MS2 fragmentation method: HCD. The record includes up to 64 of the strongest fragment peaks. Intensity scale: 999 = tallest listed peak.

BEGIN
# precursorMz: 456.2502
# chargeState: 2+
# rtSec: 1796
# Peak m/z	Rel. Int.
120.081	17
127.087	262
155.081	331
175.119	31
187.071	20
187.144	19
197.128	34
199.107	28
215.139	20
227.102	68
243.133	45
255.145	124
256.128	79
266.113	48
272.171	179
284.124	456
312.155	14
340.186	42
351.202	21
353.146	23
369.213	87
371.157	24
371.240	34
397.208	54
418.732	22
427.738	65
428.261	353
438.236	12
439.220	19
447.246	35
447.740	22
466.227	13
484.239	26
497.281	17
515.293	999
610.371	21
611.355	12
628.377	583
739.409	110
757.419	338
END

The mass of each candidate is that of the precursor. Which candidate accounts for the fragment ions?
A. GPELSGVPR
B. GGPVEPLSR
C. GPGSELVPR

Answer: A (GPELSGVPR).

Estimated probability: 0.99
Labelled peaks: 127.087 -> a2, 155.081 -> b2, 175.119 -> y1, 197.128 -> internal-VP, 199.107 -> internal-PE-CO, 215.139 -> internal-EL-CO, 227.102 -> internal-PE, 243.133 -> internal-EL, 255.145 -> y2-NH3, 256.128 -> a3, 266.113 -> b3-H2O, 272.171 -> y2, 284.124 -> b3, 340.186 -> internal-PEL, 369.213 -> a4, 371.240 -> y3, 397.208 -> b4, 418.732 -> y8-H2O++, 427.738 -> y8++, 428.261 -> y4, 447.246 -> parent-H2O++, 447.740 -> parent-NH3++, 466.227 -> b5-H2O, 484.239 -> b5, 497.281 -> y5-H2O, 515.293 -> y5, 610.371 -> y6-H2O, 611.355 -> y6-NH3, 628.377 -> y6, 739.409 -> y7-H2O, 757.419 -> y7